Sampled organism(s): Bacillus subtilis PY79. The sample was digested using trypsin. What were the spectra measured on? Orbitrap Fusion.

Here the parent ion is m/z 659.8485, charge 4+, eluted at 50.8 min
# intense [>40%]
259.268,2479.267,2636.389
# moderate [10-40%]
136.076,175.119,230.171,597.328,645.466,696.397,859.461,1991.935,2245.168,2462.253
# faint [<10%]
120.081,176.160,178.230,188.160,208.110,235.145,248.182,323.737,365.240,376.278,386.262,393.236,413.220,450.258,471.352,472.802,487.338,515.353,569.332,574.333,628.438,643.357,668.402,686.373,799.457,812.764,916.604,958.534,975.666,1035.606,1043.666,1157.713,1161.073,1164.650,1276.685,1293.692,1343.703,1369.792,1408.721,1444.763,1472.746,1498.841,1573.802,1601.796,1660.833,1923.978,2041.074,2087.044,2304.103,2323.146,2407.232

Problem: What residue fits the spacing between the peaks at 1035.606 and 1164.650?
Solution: They sit 129.044 apart, and that matches glutamate (E) (residue mass 129.043).

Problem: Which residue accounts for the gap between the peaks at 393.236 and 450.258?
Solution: A gap of 57.022 fits glycine (G), residue mass 57.021.

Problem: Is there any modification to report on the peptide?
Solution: Modified: yes (a TMT 6/10/11-plex tag on the N-terminus and a TMT 6/10/11-plex tag on K17).

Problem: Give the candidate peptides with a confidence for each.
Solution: [+229.1629]-YGFVYVNRDEESTSDLK[+229.1629]R
Assignment confidence: almost certain

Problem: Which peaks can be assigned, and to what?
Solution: 120.081 (imm(F)), 136.076 (imm(Y)), 175.119 (y1), 230.171 (whole tag), 365.240 (a1), 393.236 (b1), 450.258 (b2), 515.353 (y2-NH3), 569.332 (a3), 597.328 (b3), 628.438 (y3-NH3), 645.466 (y3), 668.402 (a4), 696.397 (b4), 859.461 (b5), 958.534 (b6), 1035.606 (y7), 1164.650 (y8), 1293.692 (y9), 1343.703 (b9), 1408.721 (y10), 1472.746 (b10), 1573.802 (a11), 1601.796 (b11), 1923.978 (y14-NH3), 1991.935 (b15), 2636.389 (prec)